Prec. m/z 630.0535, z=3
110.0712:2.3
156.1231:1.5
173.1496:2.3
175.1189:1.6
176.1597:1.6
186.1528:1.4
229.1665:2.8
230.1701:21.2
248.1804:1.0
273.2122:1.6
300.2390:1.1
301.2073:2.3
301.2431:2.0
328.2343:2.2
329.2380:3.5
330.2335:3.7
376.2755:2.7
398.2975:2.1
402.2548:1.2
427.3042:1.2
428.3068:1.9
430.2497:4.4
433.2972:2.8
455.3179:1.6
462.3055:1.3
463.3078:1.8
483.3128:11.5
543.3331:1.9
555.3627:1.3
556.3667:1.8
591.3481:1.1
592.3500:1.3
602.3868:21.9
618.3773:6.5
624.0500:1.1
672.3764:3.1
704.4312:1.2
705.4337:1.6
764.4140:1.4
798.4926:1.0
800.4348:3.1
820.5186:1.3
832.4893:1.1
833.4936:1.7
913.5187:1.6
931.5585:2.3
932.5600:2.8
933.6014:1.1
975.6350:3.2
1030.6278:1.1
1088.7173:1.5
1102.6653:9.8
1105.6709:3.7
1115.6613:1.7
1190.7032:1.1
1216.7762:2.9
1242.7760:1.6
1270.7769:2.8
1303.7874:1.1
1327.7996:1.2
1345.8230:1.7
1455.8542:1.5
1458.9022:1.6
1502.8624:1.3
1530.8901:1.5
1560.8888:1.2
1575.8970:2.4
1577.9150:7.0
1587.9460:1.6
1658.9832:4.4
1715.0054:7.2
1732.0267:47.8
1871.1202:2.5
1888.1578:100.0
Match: [TMT6plex]-AELEQLK[TMT6plex]GQGK[TMT6plex]
ID confidence: 0.90
Next best: none
Chemical formula: C75[13C]12H149N18[15N]3O24 | Calculated monoisotopic mass: 1887.1398 Da | Matched intensity: 48% | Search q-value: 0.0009
Interpreted peaks:
376.2755,y1
433.2972,y2
618.3773,y4
975.6350,y5
1088.7173,y6
1216.7762,y7
1345.8230,y8
1458.9022,y9
1587.9460,y10
301.2073,b1
430.2497,b2
543.3331,b3
672.3764,b4
800.4348,b5
913.5187,b6
1270.7769,b7
1327.7996,b8
1455.8542,b9
273.2122,a1
402.2548,a2
1242.7760,a7
624.0500,p-H2O+++
1888.1578,p
230.1701,cleaved tag

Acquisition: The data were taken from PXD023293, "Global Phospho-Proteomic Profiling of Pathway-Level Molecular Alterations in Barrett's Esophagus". Species of origin: Homo sapiens. Protease: trypsin. Instrument of acquisition: Q Exactive HF-X. Note that fragments of known charge are reported as if singly charged.